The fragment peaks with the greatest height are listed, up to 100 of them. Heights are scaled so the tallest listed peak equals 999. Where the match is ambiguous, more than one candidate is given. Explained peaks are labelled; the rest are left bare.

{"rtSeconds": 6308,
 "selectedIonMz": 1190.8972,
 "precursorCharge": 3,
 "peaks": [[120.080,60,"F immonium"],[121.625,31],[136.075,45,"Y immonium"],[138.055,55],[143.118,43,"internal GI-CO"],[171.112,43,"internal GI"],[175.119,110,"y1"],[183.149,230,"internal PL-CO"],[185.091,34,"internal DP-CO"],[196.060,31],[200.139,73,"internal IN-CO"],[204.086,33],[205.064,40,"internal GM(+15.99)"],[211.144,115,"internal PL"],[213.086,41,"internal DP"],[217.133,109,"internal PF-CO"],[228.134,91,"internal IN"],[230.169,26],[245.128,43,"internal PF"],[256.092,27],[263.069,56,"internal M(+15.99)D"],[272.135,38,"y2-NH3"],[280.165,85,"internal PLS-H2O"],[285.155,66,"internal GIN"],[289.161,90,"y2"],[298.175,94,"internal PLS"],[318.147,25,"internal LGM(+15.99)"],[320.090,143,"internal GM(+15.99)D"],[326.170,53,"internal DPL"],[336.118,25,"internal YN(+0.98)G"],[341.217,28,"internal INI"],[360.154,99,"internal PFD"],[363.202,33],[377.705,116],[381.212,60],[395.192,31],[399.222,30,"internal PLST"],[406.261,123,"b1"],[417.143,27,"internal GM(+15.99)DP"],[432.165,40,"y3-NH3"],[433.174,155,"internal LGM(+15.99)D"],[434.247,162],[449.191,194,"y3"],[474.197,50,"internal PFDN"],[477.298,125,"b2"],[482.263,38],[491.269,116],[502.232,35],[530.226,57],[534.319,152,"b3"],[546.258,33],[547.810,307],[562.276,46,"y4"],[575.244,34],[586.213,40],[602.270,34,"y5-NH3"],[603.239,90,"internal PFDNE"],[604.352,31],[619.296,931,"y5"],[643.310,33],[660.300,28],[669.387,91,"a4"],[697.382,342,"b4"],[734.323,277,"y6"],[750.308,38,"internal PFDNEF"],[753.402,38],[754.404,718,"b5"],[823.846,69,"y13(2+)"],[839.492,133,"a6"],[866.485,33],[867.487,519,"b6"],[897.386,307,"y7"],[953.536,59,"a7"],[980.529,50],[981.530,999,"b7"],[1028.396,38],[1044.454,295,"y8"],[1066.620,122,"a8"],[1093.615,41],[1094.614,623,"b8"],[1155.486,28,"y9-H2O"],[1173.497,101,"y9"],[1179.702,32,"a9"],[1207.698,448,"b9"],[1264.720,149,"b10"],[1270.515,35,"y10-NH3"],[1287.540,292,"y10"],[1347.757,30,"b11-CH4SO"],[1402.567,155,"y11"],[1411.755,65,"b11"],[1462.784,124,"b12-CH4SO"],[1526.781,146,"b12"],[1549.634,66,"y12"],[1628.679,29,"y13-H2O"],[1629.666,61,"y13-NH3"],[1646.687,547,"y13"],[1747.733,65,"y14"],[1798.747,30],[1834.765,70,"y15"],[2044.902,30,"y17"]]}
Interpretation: (+304.21)-TAGYGINILGM(+15.99)DPLSTPFDNEFYN(+0.98)GLC(+57.02)NR
Certainty: 0.99
Other possibilities: none in contention
PTMs: a TMTpro tag on the N-terminus, oxidation on M11, deamidation on N24 and carbamidomethylation on C27 | Calculated monoisotopic mass: 3569.6768 Da | Error: -2.0 ppm | Protein: Complement component C9 (C9, P02748) | Location: 155-183 | Neutral mass: 3569.670 Da

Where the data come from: Sample origin: Homo sapiens. Cleaved with trypsin. MS/MS on Orbitrap Exploris 480, fragmentation by HCD.